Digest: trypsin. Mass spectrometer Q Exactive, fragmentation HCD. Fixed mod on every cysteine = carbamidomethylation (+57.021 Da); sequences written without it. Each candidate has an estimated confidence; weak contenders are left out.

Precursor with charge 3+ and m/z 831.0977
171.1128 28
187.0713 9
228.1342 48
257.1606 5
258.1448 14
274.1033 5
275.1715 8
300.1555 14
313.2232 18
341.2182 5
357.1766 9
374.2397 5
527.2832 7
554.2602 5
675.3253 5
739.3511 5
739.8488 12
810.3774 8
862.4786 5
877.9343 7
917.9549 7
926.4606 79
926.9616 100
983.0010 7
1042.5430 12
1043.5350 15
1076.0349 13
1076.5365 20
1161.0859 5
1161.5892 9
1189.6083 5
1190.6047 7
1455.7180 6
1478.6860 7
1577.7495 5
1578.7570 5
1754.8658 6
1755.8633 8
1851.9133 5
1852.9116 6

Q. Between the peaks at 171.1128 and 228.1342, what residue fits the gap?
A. The difference is 57.0214, which corresponds to glycine (G), residue mass 57.0215.

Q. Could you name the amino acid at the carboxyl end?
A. K, that is, lysine.

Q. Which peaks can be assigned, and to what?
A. y2 275.1715, y3 374.2397, y9 1042.5430, y10 1189.6083, y12 1455.7180, y15 1754.8658, y15++ 877.9343, y16 1851.9133, y16++ 926.4606, y17++ 983.0010, y19++ 1076.0349, y21++ 1161.0859, b2 171.1128, b3 228.1342, b4 341.2182, b6 527.2832, y2-H2O 257.1606, y2-NH3 258.1448, y16-NH3++ 917.9549, a4 313.2232, internal GE 187.0713, internal LGE 300.1555, internal EVQ 357.1766, y16++ iso1 926.9616, y19++ iso1 1076.5365, y21++ iso1 1161.5892, y10 iso1 1190.6047, y15 iso1 1755.8633, y16 iso1 1852.9116

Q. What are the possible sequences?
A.
#1 AVGLGELPPTTHQ[+0.9840]FPEALEEVQK: very likely, 90%